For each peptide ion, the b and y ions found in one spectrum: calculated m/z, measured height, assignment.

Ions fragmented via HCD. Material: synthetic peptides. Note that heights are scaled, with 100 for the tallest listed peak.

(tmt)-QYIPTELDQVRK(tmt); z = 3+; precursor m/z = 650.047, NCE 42
358.229; 72% (b1+)
376.276; 58% (y1+)
380.256; 46% (y4++)
494.311; 14% (y6++)
521.292; 100% (b2+)
634.376; 85% (b3+)
657.883; 65% (y9++)
714.425; 11% (y10++)
759.504; 12% (y4+)
795.956; 20% (y11++)
832.477; 8% (b5+)
961.519; 9% (b6+)
1314.758; 44% (y9+)
1590.905; 7% (y11+)

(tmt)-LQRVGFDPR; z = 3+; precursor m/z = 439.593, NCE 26
175.119; 6% (y1+)
272.172; 68% (y2+)
314.211; 1% (b3++)
523.303; 100% (b7++)

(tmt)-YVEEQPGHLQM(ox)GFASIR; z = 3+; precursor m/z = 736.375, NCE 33
175.119; 34% (y1+)
288.203; 5% (y2+)
375.235; 6% (y3+)
393.234; 17% (b1+)
446.272; 6% (y4+)
492.302; 19% (b2+)
519.774; 1% (y9++)
585.293; 79% (b8++)
588.303; 16% (y10++)
593.341; 8% (y5+)
616.814; 3% (y11++)
621.345; 36% (b3+)
641.835; 26% (b9++)
650.362; 32% (y6+)
665.340; 27% (y12++)
705.864; 22% (b10++)
750.387; 52% (b4+)
779.382; 4% (b11++)
797.397; 12% (y7+)
807.893; 5% (b12++)
878.446; 100% (b5+)
881.427; 4% (b13++)
916.946; 3% (b14++)
925.456; 27% (y8+)
960.462; 4% (b15++)
1032.520; 58% (b7+)
1038.540; 22% (y9+)
1169.579; 8% (b8+)
1175.599; 4% (y10+)
1232.620; 4% (y11+)
1329.673; 6% (y12+)